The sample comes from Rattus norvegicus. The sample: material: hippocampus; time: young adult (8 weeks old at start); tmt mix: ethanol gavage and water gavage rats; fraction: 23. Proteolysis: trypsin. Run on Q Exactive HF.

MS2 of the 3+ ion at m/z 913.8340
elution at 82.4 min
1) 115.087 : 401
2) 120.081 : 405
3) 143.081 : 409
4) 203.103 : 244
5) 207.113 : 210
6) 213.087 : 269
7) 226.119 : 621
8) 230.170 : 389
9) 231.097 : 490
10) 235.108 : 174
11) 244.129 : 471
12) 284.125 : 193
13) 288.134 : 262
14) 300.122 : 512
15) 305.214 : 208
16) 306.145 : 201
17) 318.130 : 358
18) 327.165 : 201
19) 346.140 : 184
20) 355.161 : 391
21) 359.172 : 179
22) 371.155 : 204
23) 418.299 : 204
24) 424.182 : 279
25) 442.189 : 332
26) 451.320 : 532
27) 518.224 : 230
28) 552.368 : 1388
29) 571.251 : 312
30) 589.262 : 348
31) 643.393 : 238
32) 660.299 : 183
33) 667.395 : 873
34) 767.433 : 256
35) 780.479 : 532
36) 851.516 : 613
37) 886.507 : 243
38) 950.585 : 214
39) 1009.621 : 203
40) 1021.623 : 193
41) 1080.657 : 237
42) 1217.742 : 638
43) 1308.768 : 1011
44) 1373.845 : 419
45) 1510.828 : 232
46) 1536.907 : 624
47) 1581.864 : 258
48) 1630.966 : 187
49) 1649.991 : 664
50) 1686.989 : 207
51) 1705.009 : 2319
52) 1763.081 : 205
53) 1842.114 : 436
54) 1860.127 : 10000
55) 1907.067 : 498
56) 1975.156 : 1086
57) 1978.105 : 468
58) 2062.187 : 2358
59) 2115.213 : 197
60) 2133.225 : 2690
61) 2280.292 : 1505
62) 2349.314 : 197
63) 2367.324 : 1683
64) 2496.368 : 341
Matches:
1) AATESFASDPILYRPVAVALDTK[TMTpro]: 99%
PTMs: a TMTpro tag on K23; Theoretical neutral mass: 2738.4815 Da; Precursor error: -0.5 ppm; Cleavages seen: 20 of 22; Neutral mass: 2738.480 Da; Order taken from the database: P15-V16
What each peak is:
- 115.087: a2
- 120.081: imm(F)
- 143.081: b2
- 203.103: internal TE-CO
- 207.113: internal SF-CO
- 213.087: internal DP
- 226.119: b3-H2O
- 231.097: internal TE
- 235.108: internal SF
- 244.129: b3
- 288.134: internal SFA-H2O
- 300.122: internal SDP
- 305.214: cleaved tag
- 306.145: internal SFA
- 318.130: internal TES
- 355.161: b4-H2O
- 371.155: internal ASDP
- 442.189: b5-H2O
- 451.320: y1
- 552.368: y2
- 589.262: b6-H2O
- 643.393: internal PILYR
- 660.299: b7-H2O
- 667.395: y3
- 780.479: y4
- 851.516: y5
- 950.585: y6
- 1021.623: y7
- 1217.742: y9
- 1373.845: y10
- 1536.907: y11
- 1649.991: y12
- 1763.081: y13
- 1842.114: y14-H2O
- 1860.127: y14
- 1975.156: y15
- 2062.187: y16
- 2115.213: y17-H2O
- 2133.225: y17
- 2280.292: y18
- 2349.314: y19-H2O
- 2367.324: y19
- 2496.368: y20